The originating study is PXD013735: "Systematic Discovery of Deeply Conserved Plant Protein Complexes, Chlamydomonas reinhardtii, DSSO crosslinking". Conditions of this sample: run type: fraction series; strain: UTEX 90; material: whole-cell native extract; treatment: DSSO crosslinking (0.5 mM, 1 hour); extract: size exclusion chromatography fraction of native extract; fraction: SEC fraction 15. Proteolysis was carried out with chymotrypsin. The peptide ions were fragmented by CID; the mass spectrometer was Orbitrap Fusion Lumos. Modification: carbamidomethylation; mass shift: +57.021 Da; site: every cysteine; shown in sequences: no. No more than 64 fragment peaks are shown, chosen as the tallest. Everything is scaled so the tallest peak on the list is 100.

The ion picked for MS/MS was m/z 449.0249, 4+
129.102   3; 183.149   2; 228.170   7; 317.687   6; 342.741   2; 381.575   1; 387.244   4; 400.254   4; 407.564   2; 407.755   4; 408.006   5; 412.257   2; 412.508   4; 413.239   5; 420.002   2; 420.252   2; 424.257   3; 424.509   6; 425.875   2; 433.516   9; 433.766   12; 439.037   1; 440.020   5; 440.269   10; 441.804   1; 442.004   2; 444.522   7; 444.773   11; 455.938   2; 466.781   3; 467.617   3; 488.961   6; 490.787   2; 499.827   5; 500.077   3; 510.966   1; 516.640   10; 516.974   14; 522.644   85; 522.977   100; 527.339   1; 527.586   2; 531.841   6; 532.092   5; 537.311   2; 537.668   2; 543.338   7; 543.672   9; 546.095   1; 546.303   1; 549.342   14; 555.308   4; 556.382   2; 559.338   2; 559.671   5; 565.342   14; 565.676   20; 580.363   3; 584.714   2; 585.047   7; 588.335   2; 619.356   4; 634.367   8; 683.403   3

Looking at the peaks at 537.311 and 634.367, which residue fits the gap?
It works out to 97.056, which fits proline (P) (residue mass 97.053).

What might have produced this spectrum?
VKTVKKEKAFPSRKF
Conf.: very high

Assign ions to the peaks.
228.170 = b2 | 317.687 = y5++ | 342.741 = b6++ | 387.244 = b10+++ | 413.239 = y10+++ | 424.257 = y14++++ | 444.522 = precursor-H2O++++ | 444.773 = precursor-NH3++++ | 455.938 = y11+++ | 488.961 = y12+++ | 490.787 = y8++ | 522.644 = y13+++ | 522.977 = y13+++ isotope | 537.311 = y4 | 543.338 = b14+++ | 543.672 = b14+++ isotope | 546.303 = y9-H2O++ | 555.308 = y9++ | 556.382 = b5 | 565.342 = y14+++ | 565.676 = y14+++ isotope | 580.363 = b10++ | 619.356 = y10++ | 634.367 = y5 | 683.403 = y11++